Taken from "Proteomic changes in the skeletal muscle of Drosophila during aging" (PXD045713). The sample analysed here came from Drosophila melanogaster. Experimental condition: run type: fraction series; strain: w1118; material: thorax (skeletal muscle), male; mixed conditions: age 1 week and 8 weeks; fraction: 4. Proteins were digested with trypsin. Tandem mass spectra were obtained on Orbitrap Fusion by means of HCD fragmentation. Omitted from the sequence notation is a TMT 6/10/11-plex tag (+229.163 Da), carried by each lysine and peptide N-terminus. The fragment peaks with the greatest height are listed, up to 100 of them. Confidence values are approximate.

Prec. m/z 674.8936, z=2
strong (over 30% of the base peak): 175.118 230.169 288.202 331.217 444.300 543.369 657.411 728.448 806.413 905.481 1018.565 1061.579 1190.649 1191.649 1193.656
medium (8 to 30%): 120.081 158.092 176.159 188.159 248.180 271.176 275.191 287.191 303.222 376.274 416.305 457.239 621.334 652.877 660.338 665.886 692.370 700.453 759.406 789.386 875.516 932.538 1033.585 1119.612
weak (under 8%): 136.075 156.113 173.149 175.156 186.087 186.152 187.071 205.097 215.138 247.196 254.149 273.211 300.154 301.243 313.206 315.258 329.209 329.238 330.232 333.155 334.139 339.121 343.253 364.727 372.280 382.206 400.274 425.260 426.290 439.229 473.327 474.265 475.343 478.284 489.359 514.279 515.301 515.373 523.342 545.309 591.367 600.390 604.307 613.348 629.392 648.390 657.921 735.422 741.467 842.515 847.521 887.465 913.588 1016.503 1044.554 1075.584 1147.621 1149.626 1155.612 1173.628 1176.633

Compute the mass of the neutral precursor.
1347.773 Da, where the mass equals 2 times (m/z − 1.00728).

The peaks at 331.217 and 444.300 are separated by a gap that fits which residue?
That is a gap of 113.083, so it matches leucine or isoleucine (L/I) (residue mass 113.084).

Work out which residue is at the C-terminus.
That is arginine (R).

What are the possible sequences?
#1 TLVNAFGELR (confidence 0.99)

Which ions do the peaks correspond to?
120.081: F immonium, 158.092: y(1)-17, 175.118: y(1), 186.087: int. NA, 187.071: int. GE, 205.097: int. FG, 230.169: tag ion, 271.176: y(2)-17, 288.202: y(2), 300.154: int. GEL, 303.222: a(1), 331.217: b(1), 333.155: int. NAF, 334.139: int. FGE, 416.305: a(2), 426.290: b(2)-18, 444.300: b(2), 457.239: y(4)-17, 474.265: y(4), 515.373: a(3), 543.369: b(3), 604.307: y(5)-17, 621.334: y(5), 657.411: b(4), 665.886: precursor-18^2, 692.370: y(6), 700.453: a(5), 728.448: b(5), 789.386: y(7)-17, 806.413: y(7), 847.521: a(6), 875.516: b(6), 887.465: y(8)-18, 905.481: y(8), 932.538: b(7), 1018.565: y(9), 1033.585: a(8), 1044.554: b(8)-17, 1061.579: b(8)

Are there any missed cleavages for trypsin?
None present.

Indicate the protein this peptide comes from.
von Willebrand factor A domain-containing protein 8 (c12.2, M9PHH0), residues 947 to 956 (shared; other genes: 1).

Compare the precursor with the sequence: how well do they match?
Referenced to the computed m/z of 674.8929, the error is +1.0 ppm.